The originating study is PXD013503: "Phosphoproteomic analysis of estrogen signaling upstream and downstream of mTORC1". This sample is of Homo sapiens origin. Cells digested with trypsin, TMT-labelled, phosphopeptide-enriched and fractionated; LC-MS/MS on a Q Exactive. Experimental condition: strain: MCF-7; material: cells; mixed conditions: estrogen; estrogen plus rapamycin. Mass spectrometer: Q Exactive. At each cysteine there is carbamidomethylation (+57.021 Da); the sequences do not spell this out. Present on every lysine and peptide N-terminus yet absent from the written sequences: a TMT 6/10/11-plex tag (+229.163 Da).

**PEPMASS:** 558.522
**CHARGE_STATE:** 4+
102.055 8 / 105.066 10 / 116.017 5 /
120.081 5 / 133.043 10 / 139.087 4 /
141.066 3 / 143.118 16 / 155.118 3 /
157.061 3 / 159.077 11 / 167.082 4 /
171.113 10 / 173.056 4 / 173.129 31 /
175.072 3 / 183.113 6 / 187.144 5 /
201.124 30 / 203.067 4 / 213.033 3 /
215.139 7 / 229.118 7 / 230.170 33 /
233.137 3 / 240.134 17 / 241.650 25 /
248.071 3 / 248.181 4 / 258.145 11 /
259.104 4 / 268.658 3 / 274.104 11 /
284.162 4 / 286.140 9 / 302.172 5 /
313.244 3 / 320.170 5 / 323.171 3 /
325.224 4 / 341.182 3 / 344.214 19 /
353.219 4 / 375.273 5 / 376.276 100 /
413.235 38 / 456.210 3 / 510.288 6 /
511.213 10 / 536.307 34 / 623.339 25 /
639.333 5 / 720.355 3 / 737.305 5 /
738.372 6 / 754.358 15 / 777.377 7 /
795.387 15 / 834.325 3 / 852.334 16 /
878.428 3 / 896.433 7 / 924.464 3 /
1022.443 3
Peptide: NS[Phospho]PEDLGLSLTGDSCK
How sure: 99%
PTMs: phosphorylation on S2 | Elemental formula: C84[13C]8H154N21[15N]2O36PS | Calculated mass: 2230.0594 Da | Matched intensity: 85% | Protein: TP53-binding protein 1 (TP53BP1, Q12888) | Observed mass: 2230.059 Da | Stretches of unproven order: P3-E4, L6-G7, L8-L10
Marked peaks: 102.055 [E immonium]; 133.043 [C(cam) immonium]; 141.066 [int TG-H2O]; 143.118 [int LG-CO]; 159.077 [int TG]; 171.113 [int LG]; 173.056 [int GD]; 173.129 [int LS-CO]; 175.072 [int DS-CO]; 183.113 [int LS-H2O]; 187.144 [int LT-CO]; 201.124 [int LS]; 203.067 [int DS]; 215.139 [int LT]; 229.118 [int DL]; 230.170 [intact tag]; 240.134 [int GLS-H2O]; 248.071 [int SC]; 258.145 [int GLS]; 268.658 [y2++]; 274.104 [int TGD]; 284.162 [int SLT-H2O]; 286.140 [int DLG]; 302.172 [int SLT]; 344.214 [b1]; 376.276 [y1]; 413.235 [b2-H3PO4]; 510.288 [b3-H3PO4]; 511.213 [b2]; 536.307 [y2]; 623.339 [y3]; 639.333 [b4-H3PO4]; 720.355 [y4-H2O]; 737.305 [b4]; 738.372 [y4]; 754.358 [b5-H3PO4]; 777.377 [y5-H2O]; 795.387 [y5]; 834.325 [b5-H2O]; 852.334 [b5]; 878.428 [y6-H2O]; 896.433 [y6]; 924.464 [b7-H3PO4]; 1022.443 [b7]